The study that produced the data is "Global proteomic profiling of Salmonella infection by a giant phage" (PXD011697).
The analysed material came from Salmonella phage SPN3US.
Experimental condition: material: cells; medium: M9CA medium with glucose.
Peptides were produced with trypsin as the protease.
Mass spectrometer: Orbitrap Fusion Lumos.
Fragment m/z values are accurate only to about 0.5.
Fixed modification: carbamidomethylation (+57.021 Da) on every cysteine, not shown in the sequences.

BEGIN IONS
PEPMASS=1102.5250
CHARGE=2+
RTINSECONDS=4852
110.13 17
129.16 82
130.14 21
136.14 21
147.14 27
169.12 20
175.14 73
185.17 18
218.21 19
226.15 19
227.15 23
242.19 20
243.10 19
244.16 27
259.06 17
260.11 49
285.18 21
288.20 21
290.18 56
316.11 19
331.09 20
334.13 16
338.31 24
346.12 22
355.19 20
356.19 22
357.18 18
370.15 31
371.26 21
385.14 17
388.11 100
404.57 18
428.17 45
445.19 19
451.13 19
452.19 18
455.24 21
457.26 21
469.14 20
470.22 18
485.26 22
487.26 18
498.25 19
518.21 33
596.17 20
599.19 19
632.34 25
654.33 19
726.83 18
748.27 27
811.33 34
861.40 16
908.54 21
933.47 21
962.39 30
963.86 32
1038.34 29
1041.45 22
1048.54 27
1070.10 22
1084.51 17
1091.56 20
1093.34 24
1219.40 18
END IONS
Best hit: MKQPEEELQETLTELDDR [very high]
Elemental formula: C91H150N24O37S | Theoretical neutral mass: 2203.0314 Da | Mass error: +1.8 ppm | Matched intensity: 34% | Bond coverage: 11 of 17
Annotation: y1 175.14, y2 290.18, y4 518.21, y6 748.27, y7 861.40, y8 962.39, y9 1091.56, y10 1219.40, b2 260.11, b3 388.11, b4 485.26, b2-H2O 242.19, b3-H2O 370.15, b5-H2O 596.17, a4 457.26, precursor-H2O++ 1093.34